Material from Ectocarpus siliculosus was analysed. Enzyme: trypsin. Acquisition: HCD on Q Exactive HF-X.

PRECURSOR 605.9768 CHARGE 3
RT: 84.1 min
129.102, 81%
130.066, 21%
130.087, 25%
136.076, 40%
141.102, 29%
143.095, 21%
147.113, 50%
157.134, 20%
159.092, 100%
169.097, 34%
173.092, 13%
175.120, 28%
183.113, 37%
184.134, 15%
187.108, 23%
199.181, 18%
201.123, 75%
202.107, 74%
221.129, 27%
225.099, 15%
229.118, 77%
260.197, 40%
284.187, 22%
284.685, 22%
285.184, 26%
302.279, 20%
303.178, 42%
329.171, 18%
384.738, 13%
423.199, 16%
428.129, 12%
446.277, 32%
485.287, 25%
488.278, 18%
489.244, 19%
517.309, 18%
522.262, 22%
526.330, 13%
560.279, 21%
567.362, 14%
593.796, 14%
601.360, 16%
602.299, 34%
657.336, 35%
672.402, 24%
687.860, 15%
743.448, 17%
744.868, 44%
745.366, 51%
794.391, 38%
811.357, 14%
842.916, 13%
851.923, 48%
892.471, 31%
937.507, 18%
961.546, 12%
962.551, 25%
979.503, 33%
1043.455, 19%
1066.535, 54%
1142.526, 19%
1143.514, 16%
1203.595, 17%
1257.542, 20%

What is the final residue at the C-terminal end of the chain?
K, that is, lysine.

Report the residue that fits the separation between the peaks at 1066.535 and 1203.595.
gap=137.060; residue=histidine (H); residue mass=137.059

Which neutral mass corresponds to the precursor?
1814.909 Da, where the mass equals 3 times (m/z − 1.00728).

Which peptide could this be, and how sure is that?
IDVN[+0.9840]GLHSSPMFAWLK
Conf.: strong, 95%

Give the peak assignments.
129.102 y(1)-H2O+, 130.087 y(1)-NH3+, 147.113 y(1)+, 159.092 imm(W), 201.123 a(2)+, 229.118 b(2)+, 260.197 y(2)+, 423.199 internal-N[+0.9840]GLH, 446.277 y(3)+, 517.309 y(4)+, 593.796 y(10)-NH3++, 602.299 y(10)++, 744.868 y(13)++, 745.366 y(13)++ 13C, 794.391 y(14)++, 842.916 y(15)-H2O++, 851.923 y(15)++, 892.471 y(7)+, 979.503 y(8)+, 1066.535 y(9)+, 1203.595 y(10)+

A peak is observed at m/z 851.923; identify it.
The m/z 851.923 peak is y(15)++, meaning the last 15 residues (DVNGLHSSPMFAWLK), charge 2+.